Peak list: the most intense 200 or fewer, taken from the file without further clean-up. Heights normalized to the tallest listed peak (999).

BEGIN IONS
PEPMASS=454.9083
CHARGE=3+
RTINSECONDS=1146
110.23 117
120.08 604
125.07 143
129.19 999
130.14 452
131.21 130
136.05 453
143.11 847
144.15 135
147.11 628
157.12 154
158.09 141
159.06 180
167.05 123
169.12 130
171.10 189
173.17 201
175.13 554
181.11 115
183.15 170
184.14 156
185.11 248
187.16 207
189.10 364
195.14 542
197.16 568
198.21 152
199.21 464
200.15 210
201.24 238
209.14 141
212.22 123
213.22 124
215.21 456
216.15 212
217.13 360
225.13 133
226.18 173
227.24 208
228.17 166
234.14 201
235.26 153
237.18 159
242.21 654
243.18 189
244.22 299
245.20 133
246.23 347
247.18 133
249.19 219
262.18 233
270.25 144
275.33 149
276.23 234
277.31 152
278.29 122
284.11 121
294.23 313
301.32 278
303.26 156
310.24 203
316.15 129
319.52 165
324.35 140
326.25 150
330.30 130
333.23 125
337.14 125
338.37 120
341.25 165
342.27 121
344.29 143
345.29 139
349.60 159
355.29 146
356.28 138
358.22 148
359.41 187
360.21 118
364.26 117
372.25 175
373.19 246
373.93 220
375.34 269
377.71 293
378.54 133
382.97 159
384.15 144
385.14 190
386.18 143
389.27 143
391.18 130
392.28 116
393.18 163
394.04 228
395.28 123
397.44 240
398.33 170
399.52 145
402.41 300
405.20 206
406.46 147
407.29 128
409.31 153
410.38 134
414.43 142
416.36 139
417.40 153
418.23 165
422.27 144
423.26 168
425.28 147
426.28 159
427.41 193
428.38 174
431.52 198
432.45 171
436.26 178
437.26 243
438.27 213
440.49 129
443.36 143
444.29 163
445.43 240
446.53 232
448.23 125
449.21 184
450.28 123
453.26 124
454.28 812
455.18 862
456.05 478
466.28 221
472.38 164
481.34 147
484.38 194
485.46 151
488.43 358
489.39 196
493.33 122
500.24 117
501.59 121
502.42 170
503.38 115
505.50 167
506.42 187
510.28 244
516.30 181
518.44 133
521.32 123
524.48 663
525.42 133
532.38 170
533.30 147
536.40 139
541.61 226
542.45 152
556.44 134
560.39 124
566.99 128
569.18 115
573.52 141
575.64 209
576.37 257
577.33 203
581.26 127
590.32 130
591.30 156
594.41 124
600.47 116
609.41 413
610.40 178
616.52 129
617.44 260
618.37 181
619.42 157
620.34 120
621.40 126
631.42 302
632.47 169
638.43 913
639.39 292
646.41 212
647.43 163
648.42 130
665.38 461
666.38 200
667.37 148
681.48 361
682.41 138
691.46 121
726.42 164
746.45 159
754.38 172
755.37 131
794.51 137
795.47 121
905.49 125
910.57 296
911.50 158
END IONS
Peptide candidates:
1. SEVHGVHELISR: 0.99
Modifications: none; Elemental formula: C58H95N19O19; Calculated monoisotopic mass: 1361.7052 Da; Error: -1.5 ppm; Matched intensity: 13%; Bond coverage: 11 of 11; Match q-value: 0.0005; Measured neutral mass: 1361.703 Da
Annotated peaks:
y1 +R	175.13
y2 +S	262.18
y3 +I	375.34
y4 +L	488.43
y5 +E	617.44
y8 +GVH	910.57
y9²⁺ +H	524.48
y11²⁺ +EV	638.43
b2 +SE	217.13
b3 +V	316.15
b5 +HG	510.28
b6 +V	609.41
b7 +H	746.45
a2	189.10
imm. H	110.23
b6 13C	610.40
y8 13C	911.50

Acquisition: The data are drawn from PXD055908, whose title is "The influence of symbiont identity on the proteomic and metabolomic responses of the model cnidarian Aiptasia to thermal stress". Sample species: Exaiptasia diaphana. The sample: material: host tissue fraction (symbionts removed). The proteins underwent trypsin digestion. The instrument was Orbitrap Fusion Lumos, and the fragmentation method was HCD. Fragments were measured at unit resolution, so match them within 0.5 m/z.